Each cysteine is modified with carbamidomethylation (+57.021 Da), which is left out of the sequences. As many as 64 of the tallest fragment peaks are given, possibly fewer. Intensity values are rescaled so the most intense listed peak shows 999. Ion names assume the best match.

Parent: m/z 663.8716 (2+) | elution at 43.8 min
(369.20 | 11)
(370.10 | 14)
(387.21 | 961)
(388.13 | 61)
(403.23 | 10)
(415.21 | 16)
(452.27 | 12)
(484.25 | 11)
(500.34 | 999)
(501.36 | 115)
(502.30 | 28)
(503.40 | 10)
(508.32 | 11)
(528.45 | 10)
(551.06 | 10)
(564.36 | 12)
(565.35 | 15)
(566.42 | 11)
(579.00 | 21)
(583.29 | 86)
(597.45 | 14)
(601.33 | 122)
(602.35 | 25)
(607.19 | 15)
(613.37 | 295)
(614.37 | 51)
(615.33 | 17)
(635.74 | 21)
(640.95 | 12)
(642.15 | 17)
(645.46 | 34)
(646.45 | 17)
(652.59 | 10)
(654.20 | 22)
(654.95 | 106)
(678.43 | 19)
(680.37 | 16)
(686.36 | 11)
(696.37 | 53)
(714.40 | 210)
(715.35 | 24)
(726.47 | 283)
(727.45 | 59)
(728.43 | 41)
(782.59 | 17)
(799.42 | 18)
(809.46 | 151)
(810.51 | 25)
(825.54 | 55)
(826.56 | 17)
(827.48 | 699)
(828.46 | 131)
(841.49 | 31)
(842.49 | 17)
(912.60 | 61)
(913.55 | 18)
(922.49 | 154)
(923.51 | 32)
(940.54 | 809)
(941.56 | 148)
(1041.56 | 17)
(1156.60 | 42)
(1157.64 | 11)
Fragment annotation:
  387.21 y3 +RPD
  500.34 y4 +L
  613.37 y5 +L
  726.47 y6 +L
  825.54 y7 +V
  1156.60 y10 +DES
  579.00 y10(2+)
  601.33 b6
  714.40 b7 +L
  827.48 b8 +L
  940.54 b9 +L
  583.29 b6-H2O
  696.37 b7-H2O
  809.46 b8-H2O
  922.49 b9-H2O
  654.95 p-H2O(2+)
  388.13 y3 13C
  501.36 y4 13C
  602.35 b6 13C
  614.37 y5 13C
  715.35 b7 13C
  727.45 y6 13C
  810.51 b8-H2O 13C
  826.56 y7 13C
  828.46 b8 13C
  923.51 b9-H2O 13C
  941.56 b9 13C
  1157.64 y10 13C
Assignment: AVDESVLLLRPD (confidence 0.55); else AVDESVLLLPRD (confidence 0.40)
Precursor neutral mass: 1325.729 Da

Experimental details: Conditions of this sample: run type: standard; material: synthetic tryptic peptide pool. Mass spectrometer Orbitrap Fusion ETD, fragmentation CID. The fragment scans are low resolution (about ±0.5 m/z). The sample consists of synthetic peptides.